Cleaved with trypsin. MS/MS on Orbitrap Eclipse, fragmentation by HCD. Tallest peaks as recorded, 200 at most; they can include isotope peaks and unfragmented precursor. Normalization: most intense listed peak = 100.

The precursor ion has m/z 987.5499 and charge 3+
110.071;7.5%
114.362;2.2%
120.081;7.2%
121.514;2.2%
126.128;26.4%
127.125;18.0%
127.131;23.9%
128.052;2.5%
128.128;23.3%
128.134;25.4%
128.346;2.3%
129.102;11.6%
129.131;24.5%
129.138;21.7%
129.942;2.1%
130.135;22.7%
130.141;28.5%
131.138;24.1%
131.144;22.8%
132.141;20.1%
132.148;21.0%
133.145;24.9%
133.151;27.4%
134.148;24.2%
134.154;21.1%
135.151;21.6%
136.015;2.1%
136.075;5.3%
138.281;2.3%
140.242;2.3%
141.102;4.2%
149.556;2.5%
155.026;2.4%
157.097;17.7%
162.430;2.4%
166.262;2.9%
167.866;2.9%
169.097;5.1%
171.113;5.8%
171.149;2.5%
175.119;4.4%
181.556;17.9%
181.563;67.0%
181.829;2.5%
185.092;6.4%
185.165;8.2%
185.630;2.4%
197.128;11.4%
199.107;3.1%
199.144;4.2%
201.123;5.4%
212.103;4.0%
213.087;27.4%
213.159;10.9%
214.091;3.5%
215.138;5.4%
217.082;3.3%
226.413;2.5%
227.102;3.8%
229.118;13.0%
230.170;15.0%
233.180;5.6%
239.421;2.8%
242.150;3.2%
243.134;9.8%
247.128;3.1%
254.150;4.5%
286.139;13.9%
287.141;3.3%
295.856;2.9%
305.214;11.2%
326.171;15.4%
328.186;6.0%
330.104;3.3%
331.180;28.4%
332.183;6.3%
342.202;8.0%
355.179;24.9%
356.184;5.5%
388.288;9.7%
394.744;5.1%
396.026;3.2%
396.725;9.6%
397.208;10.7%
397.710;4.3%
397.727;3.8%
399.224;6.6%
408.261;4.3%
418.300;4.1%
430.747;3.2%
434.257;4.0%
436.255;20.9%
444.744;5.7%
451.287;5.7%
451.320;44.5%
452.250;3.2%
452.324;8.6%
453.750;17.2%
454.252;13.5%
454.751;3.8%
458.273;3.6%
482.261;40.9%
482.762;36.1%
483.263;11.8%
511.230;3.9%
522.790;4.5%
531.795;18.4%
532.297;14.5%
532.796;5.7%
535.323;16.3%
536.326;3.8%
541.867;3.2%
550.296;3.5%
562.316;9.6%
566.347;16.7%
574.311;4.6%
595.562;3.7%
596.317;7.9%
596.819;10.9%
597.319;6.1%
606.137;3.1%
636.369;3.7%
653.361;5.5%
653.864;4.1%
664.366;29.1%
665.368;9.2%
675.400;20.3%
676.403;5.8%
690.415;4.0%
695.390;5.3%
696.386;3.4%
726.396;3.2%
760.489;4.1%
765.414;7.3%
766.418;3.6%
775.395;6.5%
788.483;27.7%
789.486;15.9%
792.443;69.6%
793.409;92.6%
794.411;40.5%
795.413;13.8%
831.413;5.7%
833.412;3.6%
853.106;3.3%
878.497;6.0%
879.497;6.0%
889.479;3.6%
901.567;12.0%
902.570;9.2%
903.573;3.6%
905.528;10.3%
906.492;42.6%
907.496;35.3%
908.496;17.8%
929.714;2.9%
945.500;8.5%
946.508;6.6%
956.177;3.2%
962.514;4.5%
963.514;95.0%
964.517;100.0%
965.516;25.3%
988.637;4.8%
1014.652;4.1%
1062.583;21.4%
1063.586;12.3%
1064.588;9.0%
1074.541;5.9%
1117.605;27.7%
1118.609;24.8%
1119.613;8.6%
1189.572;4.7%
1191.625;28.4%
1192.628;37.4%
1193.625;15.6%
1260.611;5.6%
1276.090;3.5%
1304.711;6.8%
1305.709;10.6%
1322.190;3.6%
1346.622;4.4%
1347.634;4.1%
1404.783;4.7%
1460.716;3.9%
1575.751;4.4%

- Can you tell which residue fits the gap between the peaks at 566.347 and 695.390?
  The peaks are 129.043 apart, matching glutamate (E) with residue mass 129.043.

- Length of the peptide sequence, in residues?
  21 amino acid residues.

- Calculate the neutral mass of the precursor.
  Taking the proton mass 1.00728 off the m/z and then multiplying by 3 gives 2959.628 Da.

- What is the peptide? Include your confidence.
  [TMTpro]-MVEEIGVELVVLDLPDLPEDK[TMTpro] (near certain)

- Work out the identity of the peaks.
  - y1, 451.320
- y2, 566.347
- y3, 695.390
- y4, 792.443
- y4++, 396.725
- y5, 905.528
- y7, 1117.605
- b1, 436.255
- b2, 535.323
- b3, 664.366
- b4, 793.409
- b5, 906.492
- b6, 963.514
- b7, 1062.583
- b8, 1191.625
- b9, 1304.711
- b4-H2O, 775.395
- b6-H2O, 945.500
- a1, 408.261
- a3, 636.369
- a4, 765.414
- a5, 878.497
- internal GVE, 286.139
- internal DLP, 326.171
- internal VLD, 328.186
- internal VEL, 342.202
- internal EIGV, 399.224
- cleaved tag, 305.214
- reporter, 126.128
- reporter, 127.125
- reporter, 127.131
- reporter, 128.128
- reporter, 128.134
- reporter, 129.131
- reporter, 129.138
- reporter, 130.135
- reporter, 130.141
- reporter, 131.138
- reporter, 131.144
- reporter, 132.141
- reporter, 132.148
- reporter, 133.145
- reporter, 133.151
- reporter, 134.148
- reporter, 134.154
- reporter, 135.151
- internal GVE isotope, 287.141
- y1 isotope, 452.324
- b2 isotope, 536.326
- b3 isotope, 665.368
- a4 isotope, 766.418
- b4 isotope, 794.411
- b4 2nd isotope, 795.413
- a5 isotope, 879.497
- b5 isotope, 907.496
- b5 2nd isotope, 908.496
- b6-H2O isotope, 946.508
- b6 isotope, 964.517
- b6 2nd isotope, 965.516
- b7 isotope, 1063.586
- b7 2nd isotope, 1064.588
- y7 isotope, 1118.609
- y7 2nd isotope, 1119.613
- b8 isotope, 1192.628
- b8 2nd isotope, 1193.625
- b9 isotope, 1305.709

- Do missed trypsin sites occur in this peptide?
  Zero.

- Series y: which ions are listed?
  y1, y2, y3, y4, y5 and y7.

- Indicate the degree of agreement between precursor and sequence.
  The computed m/z is 987.5514; the error is therefore -1.6 ppm.